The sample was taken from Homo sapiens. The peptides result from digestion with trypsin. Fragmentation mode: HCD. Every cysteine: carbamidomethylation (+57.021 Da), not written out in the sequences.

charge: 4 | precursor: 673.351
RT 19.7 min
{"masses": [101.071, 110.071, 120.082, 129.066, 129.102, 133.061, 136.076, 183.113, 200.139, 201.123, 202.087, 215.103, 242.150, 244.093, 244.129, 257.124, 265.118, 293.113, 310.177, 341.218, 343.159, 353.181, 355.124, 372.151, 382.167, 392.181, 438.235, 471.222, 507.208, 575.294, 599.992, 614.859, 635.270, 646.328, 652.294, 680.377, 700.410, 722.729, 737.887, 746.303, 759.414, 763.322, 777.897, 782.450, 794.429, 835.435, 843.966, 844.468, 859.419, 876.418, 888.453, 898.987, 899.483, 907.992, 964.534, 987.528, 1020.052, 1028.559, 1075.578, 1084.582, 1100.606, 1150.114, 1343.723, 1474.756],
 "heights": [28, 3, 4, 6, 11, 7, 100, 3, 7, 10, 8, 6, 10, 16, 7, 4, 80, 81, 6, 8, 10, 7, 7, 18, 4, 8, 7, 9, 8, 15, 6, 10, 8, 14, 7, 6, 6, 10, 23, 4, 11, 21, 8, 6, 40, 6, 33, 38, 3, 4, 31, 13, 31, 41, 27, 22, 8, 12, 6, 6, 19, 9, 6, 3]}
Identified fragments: 310.177 y2; 438.235 y3; 575.294 y4; 646.328 y5; 759.414 y6; 888.453 y7; 987.528 y8; 1100.606 y9; 614.859 y10++; 1343.723 y11; 1474.756 y12; 737.887 y12++; 794.429 y13++; 843.966 y14++; 907.992 y15++; 964.534 y16++; 1028.559 y17++; 1150.114 y19++; 293.113 b2; 392.181 b3; 507.208 b4; 635.270 b5; 763.322 b6; 876.418 b7; 129.102 y1-H2O; 898.987 y15-H2O++; 899.483 y15-NH3++; 1020.052 y17-NH3++; 746.303 b6-NH3; 265.118 a2; 215.103 int VD; 242.150 int QI; 244.093 int DQ; 244.129 int DK; 257.124 int QQ; 341.218 int IQV; 343.159 int VDQ; 372.151 int DQQ; 471.222 int VDQQ; 101.071 immonium Q; 110.071 immonium H; 136.076 immonium Y; 844.468 y14++ isotope
Possible peptides:
* YEVDQQIQVLMDKLVELAHQYK - 99%
Chemical formula: C121H192N30O37S | Monoisotopic mass: 2689.3785 Da | Bonds covered: 19 of 21 | Protein: Apolipoprotein B-100 (APOB, P04114) | Order not shown by the fragments: Y1-E2, Y21-K22